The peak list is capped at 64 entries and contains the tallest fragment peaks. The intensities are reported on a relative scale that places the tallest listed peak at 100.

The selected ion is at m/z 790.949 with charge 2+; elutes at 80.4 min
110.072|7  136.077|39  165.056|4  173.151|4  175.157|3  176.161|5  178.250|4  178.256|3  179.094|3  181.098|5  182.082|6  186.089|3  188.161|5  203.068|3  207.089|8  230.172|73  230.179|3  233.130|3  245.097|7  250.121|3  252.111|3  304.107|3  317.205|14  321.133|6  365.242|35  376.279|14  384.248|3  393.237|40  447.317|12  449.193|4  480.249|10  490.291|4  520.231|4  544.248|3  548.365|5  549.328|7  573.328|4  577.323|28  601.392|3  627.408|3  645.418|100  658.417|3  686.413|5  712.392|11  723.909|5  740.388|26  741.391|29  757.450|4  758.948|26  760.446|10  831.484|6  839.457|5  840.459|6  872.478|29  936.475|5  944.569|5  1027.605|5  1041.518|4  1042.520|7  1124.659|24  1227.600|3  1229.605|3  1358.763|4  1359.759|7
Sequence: (tmt)-YPM(ox)LADPTAK(tmt) 99%
Mods: a TMT 6/10/11-plex tag on the N-terminus, oxidation on M3 and a TMT 6/10/11-plex tag on K10 | Chemical formula: C66[13C]8H119N13[15N]2O20S | Intensity explained: 62% | Stretches of unproven order: none
Ions assigned: 376.279: y1, 447.317: y2, 548.365: y3, 645.418: y4, 760.446: y5, 831.484: y6, 944.569: y7, 393.237: b1, 490.291: b2, 936.475: b6, 627.408: y4-H2O, 1027.605: y8-CH4SO, 1124.659: y9-CH4SO, 573.328: b3-CH4SO, 686.413: b4-CH4SO, 757.450: b5-CH4SO, 872.478: b6-CH4SO, 365.242: a1, 758.948: prec-CH4SO^2, 544.248: PM(ox)LAD internal, 136.077: immonium Y, 230.172: cleaved tag

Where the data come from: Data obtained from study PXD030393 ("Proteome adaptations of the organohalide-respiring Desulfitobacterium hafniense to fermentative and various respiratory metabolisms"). Sample: Desulfitobacterium hafniense DCB-2. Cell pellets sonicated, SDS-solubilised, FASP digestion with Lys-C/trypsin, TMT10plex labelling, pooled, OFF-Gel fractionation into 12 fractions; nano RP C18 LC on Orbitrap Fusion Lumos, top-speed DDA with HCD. The sample: strain: DCB-2; material: cells; extract: OFF-Gel peptide fraction; fraction: 04. Protein cleavage by trypsin. Instrument = Orbitrap Fusion Lumos; fragmentation = HCD.